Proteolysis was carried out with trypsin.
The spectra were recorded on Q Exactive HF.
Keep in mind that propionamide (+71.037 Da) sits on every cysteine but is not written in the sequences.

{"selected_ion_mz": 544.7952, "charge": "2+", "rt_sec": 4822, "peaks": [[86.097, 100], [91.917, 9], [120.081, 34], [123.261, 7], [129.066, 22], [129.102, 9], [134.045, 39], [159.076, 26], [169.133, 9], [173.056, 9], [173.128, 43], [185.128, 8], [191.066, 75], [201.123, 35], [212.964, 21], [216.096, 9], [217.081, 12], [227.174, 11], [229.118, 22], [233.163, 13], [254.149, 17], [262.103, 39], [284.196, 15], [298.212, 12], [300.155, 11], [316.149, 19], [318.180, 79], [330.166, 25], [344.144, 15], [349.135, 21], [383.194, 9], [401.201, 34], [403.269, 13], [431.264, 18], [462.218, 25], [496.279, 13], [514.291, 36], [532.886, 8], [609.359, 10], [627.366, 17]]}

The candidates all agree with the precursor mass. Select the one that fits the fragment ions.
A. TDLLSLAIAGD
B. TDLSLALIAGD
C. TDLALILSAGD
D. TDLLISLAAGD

Answer: C

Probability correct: 99%
Ion assignments: y1 (134.045); y2 (191.066); y3 (262.103); y4 (349.135); y5 (462.218); b2 (217.081); b3 (330.166); b4 (401.201); b5 (514.291); b6 (627.366); y2-H2O (173.056); b4-H2O (383.194); b5-H2O (496.279); b6-H2O (609.359); AG internal (129.066); SA internal (159.076); LS-CO internal (173.128); LA internal (185.128); LS internal (201.123); SAG internal (216.096); LI internal (227.174); DL internal (229.118); LAL internal (298.212); DLA internal (300.155); immonium L/I (86.097)